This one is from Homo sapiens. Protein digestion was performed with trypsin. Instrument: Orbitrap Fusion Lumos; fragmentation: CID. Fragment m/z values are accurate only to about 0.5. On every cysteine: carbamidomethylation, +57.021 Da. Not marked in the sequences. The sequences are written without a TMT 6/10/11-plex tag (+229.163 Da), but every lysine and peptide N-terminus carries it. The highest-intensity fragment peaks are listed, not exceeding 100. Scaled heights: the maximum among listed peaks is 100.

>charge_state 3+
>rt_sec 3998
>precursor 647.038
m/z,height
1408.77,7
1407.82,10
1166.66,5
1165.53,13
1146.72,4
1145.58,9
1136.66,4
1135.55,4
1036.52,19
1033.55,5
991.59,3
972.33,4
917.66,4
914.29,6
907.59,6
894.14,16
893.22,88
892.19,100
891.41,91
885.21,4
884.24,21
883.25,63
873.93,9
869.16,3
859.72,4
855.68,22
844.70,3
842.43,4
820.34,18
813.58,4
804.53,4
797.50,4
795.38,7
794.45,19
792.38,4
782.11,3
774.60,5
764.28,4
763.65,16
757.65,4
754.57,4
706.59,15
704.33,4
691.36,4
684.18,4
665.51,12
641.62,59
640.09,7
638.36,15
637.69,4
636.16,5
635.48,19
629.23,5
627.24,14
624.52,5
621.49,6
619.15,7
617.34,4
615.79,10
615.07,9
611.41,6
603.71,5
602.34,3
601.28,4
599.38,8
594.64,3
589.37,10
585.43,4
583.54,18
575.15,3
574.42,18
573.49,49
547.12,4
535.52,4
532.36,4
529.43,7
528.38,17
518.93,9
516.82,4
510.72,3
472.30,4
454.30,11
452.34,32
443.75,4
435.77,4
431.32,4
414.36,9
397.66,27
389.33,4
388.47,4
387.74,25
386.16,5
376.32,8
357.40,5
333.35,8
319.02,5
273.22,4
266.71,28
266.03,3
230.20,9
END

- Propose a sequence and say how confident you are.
  ALNHEIEELEKR
Posterior probability: 99%
Other candidates: none

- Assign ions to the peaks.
  532.36 -> y2 +KR; 266.71 -> y2++; 774.60 -> y4 +LE; 387.74 -> y4++; 452.34 -> y5++ +E; 516.82 -> y6++ +E; 1145.58 -> y7 +I; 573.49 -> y7++; 706.59 -> y9++ +HE; 763.65 -> y10++ +N; 820.34 -> y11++ +L; 414.36 -> b2 +AL; 528.38 -> b3 +N; 665.51 -> b4 +H; 794.45 -> b5 +E; 397.66 -> b5++; 907.59 -> b6 +I; 454.30 -> b6++; 1036.52 -> b7 +E; 518.93 -> b7++; 1165.53 -> b8 +E; 583.54 -> b8++; 1407.82 -> b10 +LE; 704.33 -> b10++; 883.25 -> b11++ +K; 589.37 -> b11+++; 873.93 -> b11-H2O++; 273.22 -> a1; 529.43 -> b3 iso1; 795.38 -> b5 iso1; 1146.72 -> y7 iso1; 1166.66 -> b8 iso1; 1408.77 -> b10 iso1

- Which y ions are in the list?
  y2, y4, y5, y6, y7, y9, y10 and y11.